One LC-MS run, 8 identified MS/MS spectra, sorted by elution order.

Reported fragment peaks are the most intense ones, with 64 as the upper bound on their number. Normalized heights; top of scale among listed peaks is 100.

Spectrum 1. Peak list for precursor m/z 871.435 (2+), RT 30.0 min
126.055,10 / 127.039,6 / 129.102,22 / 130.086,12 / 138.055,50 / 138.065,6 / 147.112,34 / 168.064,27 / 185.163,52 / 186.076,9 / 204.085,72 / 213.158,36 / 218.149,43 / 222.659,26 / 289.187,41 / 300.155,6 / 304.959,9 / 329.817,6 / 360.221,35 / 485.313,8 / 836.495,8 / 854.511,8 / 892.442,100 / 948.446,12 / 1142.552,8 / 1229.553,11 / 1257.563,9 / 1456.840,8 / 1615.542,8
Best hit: LVEGLSGHNC[Carbamidomethyl]SQVAAAK via the M+1 peak (prob. 0.99)
Identified fragments:
126.055,10 "?" / 127.039,6 "?" / 129.102,22 "y1-H2O" / 130.086,12 "y1-NH3" / 138.055,50 "?" / 138.065,6 "?" / 147.112,34 "y1" / 168.064,27 "?" / 185.163,52 "a2" / 186.076,9 "?" / 204.085,72 "?" / 213.158,36 "b2" / 218.149,43 "y2" / 222.659,26 "?" / 289.187,41 "y3" / 300.155,6 "int EGL" / 304.959,9 "?" / 329.817,6 "?" / 360.221,35 "y4" / 485.313,8 "?" / 836.495,8 "?" / 854.511,8 "?" / 892.442,100 "?" / 948.446,12 "y9" / 1142.552,8 "y11" / 1229.553,11 "y12" / 1257.563,9 "?" / 1456.840,8 "?" / 1615.542,8 "?"

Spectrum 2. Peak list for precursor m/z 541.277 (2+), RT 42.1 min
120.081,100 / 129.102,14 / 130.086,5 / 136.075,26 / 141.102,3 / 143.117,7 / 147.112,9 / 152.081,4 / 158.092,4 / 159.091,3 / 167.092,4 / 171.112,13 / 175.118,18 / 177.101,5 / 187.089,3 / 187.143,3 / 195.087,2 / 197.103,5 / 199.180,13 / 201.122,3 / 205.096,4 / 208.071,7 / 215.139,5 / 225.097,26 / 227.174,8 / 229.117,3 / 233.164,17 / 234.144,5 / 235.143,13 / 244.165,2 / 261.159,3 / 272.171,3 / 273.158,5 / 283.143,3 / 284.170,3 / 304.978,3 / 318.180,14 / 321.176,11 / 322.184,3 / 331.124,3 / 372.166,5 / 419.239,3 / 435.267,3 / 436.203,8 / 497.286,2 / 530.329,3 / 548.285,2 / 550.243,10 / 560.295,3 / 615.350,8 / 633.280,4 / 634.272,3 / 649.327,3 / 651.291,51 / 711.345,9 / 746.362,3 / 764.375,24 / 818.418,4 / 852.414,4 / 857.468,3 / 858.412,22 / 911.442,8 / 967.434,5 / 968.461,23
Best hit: LGFITNN[Deamidated]SSK (prob. 0.98)
Identified fragments:
120.081,100 "imm. F" / 129.102,14 "y1-H2O" / 130.086,5 "y1-NH3" / 136.075,26 "?" / 141.102,3 "?" / 143.117,7 "a2" / 147.112,9 "y1" / 152.081,4 "?" / 158.092,4 "?" / 159.091,3 "?" / 167.092,4 "?" / 171.112,13 "b2" / 175.118,18 "?" / 177.101,5 "int GF-CO" / 187.089,3 "?" / 187.143,3 "int IT-CO" / 195.087,2 "?" / 197.103,5 "?" / 199.180,13 "?" / 201.122,3 "?" / 205.096,4 "int GF" / 208.071,7 "?" / 215.139,5 "int IT" / 225.097,26 "?" / 227.174,8 "?" / 229.117,3 "?" / 233.164,17 "int FI-CO" / 234.144,5 "y2" / 235.143,13 "?" / 244.165,2 "?" / 261.159,3 "int FI" / 272.171,3 "?" / 273.158,5 "?" / 283.143,3 "?" / 284.170,3 "?" / 304.978,3 "?" / 318.180,14 "b3" / 321.176,11 "y3" / 322.184,3 "?" / 331.124,3 "int TNN[Deamidated]" / 372.166,5 "?" / 419.239,3 "?" / 435.267,3 "?" / 436.203,8 "y4" / 497.286,2 "?" / 530.329,3 "?" / 548.285,2 "?" / 550.243,10 "y5" / 560.295,3 "?" / 615.350,8 "?" / 633.280,4 "y6-H2O" / 634.272,3 "y6-NH3" / 649.327,3 "?" / 651.291,51 "y6" / 711.345,9 "?" / 746.362,3 "y7-H2O" / 764.375,24 "y7" / 818.418,4 "?" / 852.414,4 "?" / 857.468,3 "?" / 858.412,22 "?" / 911.442,8 "y8" / 967.434,5 "?" / 968.461,23 "y9"

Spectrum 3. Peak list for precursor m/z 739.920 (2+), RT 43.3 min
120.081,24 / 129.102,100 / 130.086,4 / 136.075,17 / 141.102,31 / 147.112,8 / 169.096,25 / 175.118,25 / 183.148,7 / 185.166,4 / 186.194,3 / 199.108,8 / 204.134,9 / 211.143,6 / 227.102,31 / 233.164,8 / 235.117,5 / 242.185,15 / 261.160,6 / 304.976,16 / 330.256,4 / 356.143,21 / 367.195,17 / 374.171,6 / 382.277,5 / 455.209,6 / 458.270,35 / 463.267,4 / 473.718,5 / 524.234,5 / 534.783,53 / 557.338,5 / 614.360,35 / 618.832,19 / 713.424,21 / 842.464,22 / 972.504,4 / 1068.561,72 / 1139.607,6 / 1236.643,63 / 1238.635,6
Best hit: KLPAPEEVGVPVSR via the M+1 peak (prob. 0.99)
Identified fragments:
120.081,24 "?" / 129.102,100 "?" / 130.086,4 "?" / 136.075,17 "?" / 141.102,31 "int PA-CO" / 147.112,8 "?" / 169.096,25 "int PA" / 175.118,25 "y1" / 183.148,7 "int LP-CO" / 185.166,4 "?" / 186.194,3 "?" / 199.108,8 "int PE-CO" / 204.134,9 "?" / 211.143,6 "int LP" / 227.102,31 "int PE" / 233.164,8 "?" / 235.117,5 "?" / 242.185,15 "b2" / 261.160,6 "?" / 304.976,16 "?" / 330.256,4 "?" / 356.143,21 "int PEE" / 367.195,17 "?" / 374.171,6 "?" / 382.277,5 "?" / 455.209,6 "int PEEV" / 458.270,35 "y4" / 463.267,4 "?" / 473.718,5 "?" / 524.234,5 "int PAPEE" / 534.783,53 "y10²⁺" / 557.338,5 "y5" / 614.360,35 "y6" / 618.832,19 "y12²⁺" / 713.424,21 "y7" / 842.464,22 "y8" / 972.504,4 "?" / 1068.561,72 "y10" / 1139.607,6 "y11" / 1236.643,63 "y12" / 1238.635,6 "?"

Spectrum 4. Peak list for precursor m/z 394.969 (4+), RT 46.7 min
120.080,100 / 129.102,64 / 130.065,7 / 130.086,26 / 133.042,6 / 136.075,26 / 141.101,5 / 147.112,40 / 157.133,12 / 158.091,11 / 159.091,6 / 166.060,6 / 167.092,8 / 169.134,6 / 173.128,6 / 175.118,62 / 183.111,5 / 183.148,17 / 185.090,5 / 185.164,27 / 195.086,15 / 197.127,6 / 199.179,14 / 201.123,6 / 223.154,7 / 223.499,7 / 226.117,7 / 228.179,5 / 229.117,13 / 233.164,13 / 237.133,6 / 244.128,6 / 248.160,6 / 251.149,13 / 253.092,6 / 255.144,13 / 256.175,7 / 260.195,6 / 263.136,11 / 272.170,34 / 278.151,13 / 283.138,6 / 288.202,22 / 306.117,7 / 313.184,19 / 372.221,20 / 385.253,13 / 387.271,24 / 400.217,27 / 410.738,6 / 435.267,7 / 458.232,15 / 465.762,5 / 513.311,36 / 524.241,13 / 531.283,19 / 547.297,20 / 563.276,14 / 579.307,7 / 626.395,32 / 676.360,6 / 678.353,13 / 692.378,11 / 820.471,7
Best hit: DKGVLDQGHIQLPR via the M+1 peak (prob. 0.99)
Identified fragments:
120.080,100 "?" / 129.102,64 "?" / 130.065,7 "?" / 130.086,26 "?" / 133.042,6 "?" / 136.075,26 "?" / 141.101,5 "?" / 147.112,40 "?" / 157.133,12 "?" / 158.091,11 "y1-NH3" / 159.091,6 "?" / 166.060,6 "?" / 167.092,8 "?" / 169.134,6 "?" / 173.128,6 "?" / 175.118,62 "y1" / 183.111,5 "?" / 183.148,17 "?" / 185.090,5 "?" / 185.164,27 "?" / 195.086,15 "?" / 197.127,6 "?" / 199.179,14 "?" / 201.123,6 "?" / 223.154,7 "?" / 223.499,7 "?" / 226.117,7 "b2-H2O" / 228.179,5 "?" / 229.117,13 "?" / 233.164,13 "?" / 237.133,6 "?" / 244.128,6 "b2" / 248.160,6 "?" / 251.149,13 "?" / 253.092,6 "?" / 255.144,13 "y2-NH3" / 256.175,7 "?" / 260.195,6 "?" / 263.136,11 "?" / 272.170,34 "y2" / 278.151,13 "?" / 283.138,6 "b3-H2O" / 288.202,22 "?" / 306.117,7 "?" / 313.184,19 "?" / 372.221,20 "a4" / 385.253,13 "y3" / 387.271,24 "?" / 400.217,27 "b4" / 410.738,6 "y7²⁺" / 435.267,7 "?" / 458.232,15 "?" / 465.762,5 "?" / 513.311,36 "y4" / 524.241,13 "?" / 531.283,19 "?" / 547.297,20 "?" / 563.276,14 "?" / 579.307,7 "?" / 626.395,32 "y5" / 676.360,6 "?" / 678.353,13 "?" / 692.378,11 "?" / 820.471,7 "y7"

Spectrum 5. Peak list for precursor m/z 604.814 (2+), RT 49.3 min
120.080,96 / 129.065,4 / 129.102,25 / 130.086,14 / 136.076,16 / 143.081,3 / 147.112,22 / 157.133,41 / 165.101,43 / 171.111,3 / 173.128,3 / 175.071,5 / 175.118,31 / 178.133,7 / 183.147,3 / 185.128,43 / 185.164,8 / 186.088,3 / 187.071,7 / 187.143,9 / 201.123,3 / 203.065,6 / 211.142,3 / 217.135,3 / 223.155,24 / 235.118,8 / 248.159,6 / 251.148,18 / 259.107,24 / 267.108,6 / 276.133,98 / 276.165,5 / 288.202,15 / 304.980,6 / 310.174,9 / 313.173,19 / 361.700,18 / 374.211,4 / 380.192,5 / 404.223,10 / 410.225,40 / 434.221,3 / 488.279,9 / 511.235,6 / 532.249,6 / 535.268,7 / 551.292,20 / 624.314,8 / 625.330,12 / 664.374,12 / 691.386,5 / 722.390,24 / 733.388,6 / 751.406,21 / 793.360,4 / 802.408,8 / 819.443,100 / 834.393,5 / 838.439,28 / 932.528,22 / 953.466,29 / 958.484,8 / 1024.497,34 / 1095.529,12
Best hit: LAAN[Deamidated]SSLFTQR (prob. 0.99)
Identified fragments:
120.080,96 "imm. F" / 129.065,4 "?" / 129.102,25 "?" / 130.086,14 "?" / 136.076,16 "?" / 143.081,3 "?" / 147.112,22 "?" / 157.133,41 "a2" / 165.101,43 "?" / 171.111,3 "?" / 173.128,3 "?" / 175.071,5 "?" / 175.118,31 "y1" / 178.133,7 "?" / 183.147,3 "?" / 185.128,43 "b2" / 185.164,8 "?" / 186.088,3 "?" / 187.071,7 "?" / 187.143,9 "?" / 201.123,3 "?" / 203.065,6 "?" / 211.142,3 "?" / 217.135,3 "?" / 223.155,24 "?" / 235.118,8 "?" / 248.159,6 "?" / 251.148,18 "?" / 259.107,24 "?" / 267.108,6 "?" / 276.133,98 "?" / 276.165,5 "?" / 288.202,15 "?" / 304.980,6 "?" / 310.174,9 "?" / 313.173,19 "?" / 361.700,18 "?" / 374.211,4 "?" / 380.192,5 "?" / 404.223,10 "y3" / 410.225,40 "?" / 434.221,3 "?" / 488.279,9 "?" / 511.235,6 "?" / 532.249,6 "?" / 535.268,7 "?" / 551.292,20 "y4" / 624.314,8 "?" / 625.330,12 "?" / 664.374,12 "y5" / 691.386,5 "?" / 722.390,24 "?" / 733.388,6 "y6-H2O" / 751.406,21 "y6" / 793.360,4 "?" / 802.408,8 "?" / 819.443,100 "?" / 834.393,5 "?" / 838.439,28 "y7" / 932.528,22 "?" / 953.466,29 "y8" / 958.484,8 "?" / 1024.497,34 "y9" / 1095.529,12 "y10"

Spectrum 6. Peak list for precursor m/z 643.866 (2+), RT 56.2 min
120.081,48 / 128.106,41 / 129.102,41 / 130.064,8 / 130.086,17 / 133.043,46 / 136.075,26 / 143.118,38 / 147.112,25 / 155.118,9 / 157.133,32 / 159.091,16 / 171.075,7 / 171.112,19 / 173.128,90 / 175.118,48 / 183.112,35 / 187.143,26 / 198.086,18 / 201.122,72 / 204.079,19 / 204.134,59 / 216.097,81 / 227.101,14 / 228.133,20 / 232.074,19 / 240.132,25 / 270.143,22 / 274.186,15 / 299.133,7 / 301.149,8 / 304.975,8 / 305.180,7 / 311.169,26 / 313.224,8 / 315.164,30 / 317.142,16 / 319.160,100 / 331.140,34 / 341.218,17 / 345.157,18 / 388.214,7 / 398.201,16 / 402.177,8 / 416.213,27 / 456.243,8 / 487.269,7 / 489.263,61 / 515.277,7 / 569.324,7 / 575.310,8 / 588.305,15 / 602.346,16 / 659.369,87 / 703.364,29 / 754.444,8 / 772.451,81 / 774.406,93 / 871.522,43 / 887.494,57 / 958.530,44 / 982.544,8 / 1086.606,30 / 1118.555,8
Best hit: VTSQVLGLGIN[Deamidated]GK (prob. 0.99)
Identified fragments:
120.081,48 "?" / 128.106,41 "?" / 129.102,41 "y1-H2O" / 130.064,8 "?" / 130.086,17 "y1-NH3" / 133.043,46 "?" / 136.075,26 "?" / 143.118,38 "int LG-CO" / 147.112,25 "y1" / 155.118,9 "?" / 157.133,32 "?" / 159.091,16 "?" / 171.075,7 "?" / 171.112,19 "int LG" / 173.128,90 "a2" / 175.118,48 "?" / 183.112,35 "b2-H2O" / 187.143,26 "?" / 198.086,18 "int SQ-H2O" / 201.122,72 "b2" / 204.079,19 "?" / 204.134,59 "y2" / 216.097,81 "int SQ" / 227.101,14 "?" / 228.133,20 "int QV" / 232.074,19 "?" / 240.132,25 "?" / 270.143,22 "b3-H2O" / 274.186,15 "?" / 299.133,7 "int TSQ-H2O" / 301.149,8 "y3-H2O" / 304.975,8 "?" / 305.180,7 "?" / 311.169,26 "?" / 313.224,8 "?" / 315.164,30 "int SQV" / 317.142,16 "int TSQ" / 319.160,100 "y3" / 331.140,34 "?" / 341.218,17 "int QVL" / 345.157,18 "?" / 388.214,7 "a4" / 398.201,16 "b4-H2O" / 402.177,8 "?" / 416.213,27 "b4" / 456.243,8 "?" / 487.269,7 "?" / 489.263,61 "y5" / 515.277,7 "b5" / 569.324,7 "?" / 575.310,8 "?" / 588.305,15 "?" / 602.346,16 "y6" / 659.369,87 "y7" / 703.364,29 "?" / 754.444,8 "?" / 772.451,81 "y8" / 774.406,93 "?" / 871.522,43 "y9" / 887.494,57 "?" / 958.530,44 "?" / 982.544,8 "y10-NH3" / 1086.606,30 "y11" / 1118.555,8 "?"

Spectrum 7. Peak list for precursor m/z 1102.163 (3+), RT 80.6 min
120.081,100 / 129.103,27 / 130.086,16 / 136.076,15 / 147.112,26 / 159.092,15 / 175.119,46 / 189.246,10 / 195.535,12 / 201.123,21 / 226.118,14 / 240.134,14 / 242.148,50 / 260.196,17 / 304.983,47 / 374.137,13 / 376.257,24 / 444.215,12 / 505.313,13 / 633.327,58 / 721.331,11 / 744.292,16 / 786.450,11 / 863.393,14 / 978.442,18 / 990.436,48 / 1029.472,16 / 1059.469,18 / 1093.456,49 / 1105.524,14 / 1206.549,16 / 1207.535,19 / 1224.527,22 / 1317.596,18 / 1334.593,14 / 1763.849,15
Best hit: HGFETGDFVSFSEVQGMIQLN[Deamidated]GC[Carbamidomethyl]QPM[Oxidation]EIK via the M+2 peak (prob. 0.90)
Identified fragments:
120.081,100 "imm. F" / 129.103,27 "y1-H2O" / 130.086,16 "y1-NH3" / 136.076,15 "?" / 147.112,26 "y1" / 159.092,15 "?" / 175.119,46 "?" / 189.246,10 "?" / 195.535,12 "?" / 201.123,21 "?" / 226.118,14 "int QP" / 240.134,14 "?" / 242.148,50 "int IQ" / 260.196,17 "y2" / 304.983,47 "?" / 374.137,13 "int PM[Oxidation]E" / 376.257,24 "?" / 444.215,12 "?" / 505.313,13 "?" / 633.327,58 "y5" / 721.331,11 "?" / 744.292,16 "b7" / 786.450,11 "?" / 863.393,14 "?" / 978.442,18 "y8" / 990.436,48 "b9" / 1029.472,16 "y9-CH4SO" / 1059.469,18 "b10-H2O" / 1093.456,49 "y9" / 1105.524,14 "b20²⁺" / 1206.549,16 "y10" / 1207.535,19 "?" / 1224.527,22 "b11" / 1317.596,18 "y11-NH3" / 1334.593,14 "y11" / 1763.849,15 "?"

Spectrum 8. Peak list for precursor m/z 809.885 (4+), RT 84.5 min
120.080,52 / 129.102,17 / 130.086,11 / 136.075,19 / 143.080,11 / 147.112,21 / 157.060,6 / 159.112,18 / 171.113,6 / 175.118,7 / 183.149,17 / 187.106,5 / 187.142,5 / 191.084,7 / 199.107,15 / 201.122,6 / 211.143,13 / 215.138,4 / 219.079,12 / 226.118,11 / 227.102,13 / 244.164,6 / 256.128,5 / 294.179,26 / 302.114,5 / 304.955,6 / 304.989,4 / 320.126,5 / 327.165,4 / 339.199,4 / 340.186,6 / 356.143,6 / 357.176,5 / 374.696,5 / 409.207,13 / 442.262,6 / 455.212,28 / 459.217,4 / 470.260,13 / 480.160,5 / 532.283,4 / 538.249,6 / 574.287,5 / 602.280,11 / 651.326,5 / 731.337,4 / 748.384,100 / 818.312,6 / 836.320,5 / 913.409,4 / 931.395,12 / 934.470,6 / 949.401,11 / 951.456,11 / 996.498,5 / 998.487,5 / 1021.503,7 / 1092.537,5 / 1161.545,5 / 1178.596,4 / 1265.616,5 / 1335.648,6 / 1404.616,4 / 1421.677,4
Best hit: SMTC[Carbamidomethyl]PTTGIPEEMLTHIGSVASSVPLEDFK via the M+2 peak (prob. 0.90)
Identified fragments:
120.080,52 "imm. F" / 129.102,17 "y1-H2O" / 130.086,11 "y1-NH3" / 136.075,19 "?" / 143.080,11 "?" / 147.112,21 "y1" / 157.060,6 "?" / 159.112,18 "int SV-CO" / 171.113,6 "int GI" / 175.118,7 "?" / 183.149,17 "int IP-CO" / 187.106,5 "int SV" / 187.142,5 "int LT-CO" / 191.084,7 "a2" / 199.107,15 "int PT" / 201.122,6 "?" / 211.143,13 "int IP" / 215.138,4 "int LT" / 219.079,12 "b2" / 226.118,11 "?" / 227.102,13 "int PE" / 244.164,6 "?" / 256.128,5 "?" / 294.179,26 "y2" / 302.114,5 "b3-H2O" / 304.955,6 "?" / 304.989,4 "?" / 320.126,5 "b3" / 327.165,4 "?" / 339.199,4 "?" / 340.186,6 "int IPE" / 356.143,6 "int PEE" / 357.176,5 "int PTTG" / 374.696,5 "y6²⁺" / 409.207,13 "y3" / 442.262,6 "?" / 455.212,28 "int PLED" / 459.217,4 "?" / 470.260,13 "int PTTGI" / 480.160,5 "b4" / 532.283,4 "?" / 538.249,6 "y4" / 574.287,5 "?" / 602.280,11 "int PLEDF" / 651.326,5 "y5" / 731.337,4 "?" / 748.384,100 "y6" / 818.312,6 "b8-H2O" / 836.320,5 "b8" / 913.409,4 "?" / 931.395,12 "b9-H2O" / 934.470,6 "y8" / 949.401,11 "b9" / 951.456,11 "?" / 996.498,5 "?" / 998.487,5 "?" / 1021.503,7 "y9" / 1092.537,5 "y10" / 1161.545,5 "?" / 1178.596,4 "?" / 1265.616,5 "?" / 1335.648,6 "y13" / 1404.616,4 "?" / 1421.677,4 "?"

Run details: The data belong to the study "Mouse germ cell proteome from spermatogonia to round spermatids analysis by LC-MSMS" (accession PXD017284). Biological source: Mus musculus. For digestion, trypsin was used. Recorded with HCD fragmentation (instrument: Q Exactive HF).